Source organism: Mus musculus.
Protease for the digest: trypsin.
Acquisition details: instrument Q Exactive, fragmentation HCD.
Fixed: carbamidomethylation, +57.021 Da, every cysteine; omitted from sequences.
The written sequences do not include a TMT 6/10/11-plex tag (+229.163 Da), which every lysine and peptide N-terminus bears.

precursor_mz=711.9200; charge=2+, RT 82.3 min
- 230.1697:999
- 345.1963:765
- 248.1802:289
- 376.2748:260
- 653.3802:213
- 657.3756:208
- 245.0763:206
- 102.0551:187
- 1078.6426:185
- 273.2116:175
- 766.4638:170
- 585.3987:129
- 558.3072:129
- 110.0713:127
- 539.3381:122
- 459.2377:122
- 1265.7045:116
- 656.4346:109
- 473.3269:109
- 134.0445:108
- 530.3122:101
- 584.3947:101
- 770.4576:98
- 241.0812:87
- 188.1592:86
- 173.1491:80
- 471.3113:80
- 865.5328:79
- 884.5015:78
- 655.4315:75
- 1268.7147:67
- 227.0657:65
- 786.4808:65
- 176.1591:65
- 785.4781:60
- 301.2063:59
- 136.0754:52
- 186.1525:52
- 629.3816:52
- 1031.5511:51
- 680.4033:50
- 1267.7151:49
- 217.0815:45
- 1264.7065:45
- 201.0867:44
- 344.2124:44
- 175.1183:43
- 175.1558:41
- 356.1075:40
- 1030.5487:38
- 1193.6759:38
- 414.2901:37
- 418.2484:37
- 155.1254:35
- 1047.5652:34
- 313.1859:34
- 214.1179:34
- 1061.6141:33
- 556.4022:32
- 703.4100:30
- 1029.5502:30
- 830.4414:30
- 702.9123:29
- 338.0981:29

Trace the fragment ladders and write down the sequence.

The precursor ion (m/z 711.9200, charge 2+) has a neutral mass of 1421.825 Da.

y ladder from the C-terminus, baseline water + proton = 19.018:
y1 376.2748: +357.2570 = K(+229.16)
y2 539.3381: +163.0633 = Y
y3 653.3802: +114.0421 = N
y4 766.4638: +113.0836 = L/I
y5 865.5328: +99.0690 = V
y7 1078.6426: +213.1098 = perhaps G + R, or N + V (order unknown)
Going from the last y ion to the whole peptide (MH+): 344.19 = possibly D, after taking off the terminal +229.16

For the b series, read from the N-terminus and start from a proton (1.007):
b1 345.1963: +344.1890 = possibly D, after taking off the terminal +229.16
b2 459.2377: +114.0414 = N
b3 558.3072: +99.0695 = V
b4 657.3756: +99.0684 = V
b5 770.4576: +113.0820 = L/I
b6 884.5015: +114.0439 = N
b7 1047.5652: +163.0637 = Y
The last b ion falls 357.26 short of MH+ minus water, which corresponds to K(+229.16)

Putting the steps together: [344.1890 Da]NVVLNYK. This is not a full sequence. Each L may be isoleucine.

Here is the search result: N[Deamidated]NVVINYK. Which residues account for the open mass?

- [TMT6plex]-N[Deamidated]: calculated 344.190, observed 344.1890
Its calculated mass is 1421.828 Da, and the precursor gives 1421.825.

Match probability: 0.98
Assignments: y(1)+ at 376.2748, y(2)+ at 539.3381, y(3)+ at 653.3802, y(4)+ at 766.4638, y(5)+ at 865.5328, y(7)+ at 1078.6426, b(1)+ at 345.1963, b(2)+ at 459.2377, b(3)+ at 558.3072, b(4)+ at 657.3756, b(5)+ at 770.4576, b(6)+ at 884.5015, b(7)+ at 1047.5652, y(7)-NH3+ at 1061.6141, b(7)-H2O+ at 1029.5502, a(3)+ at 530.3122, a(4)+ at 629.3816, precursor-H2O++ at 702.9123, precursor-NH3++ at 703.4100, internal NVV at 313.1859, immonium Y at 136.0754, cleaved tag at 230.1697, b(7)-H2O+ M+1 at 1030.5487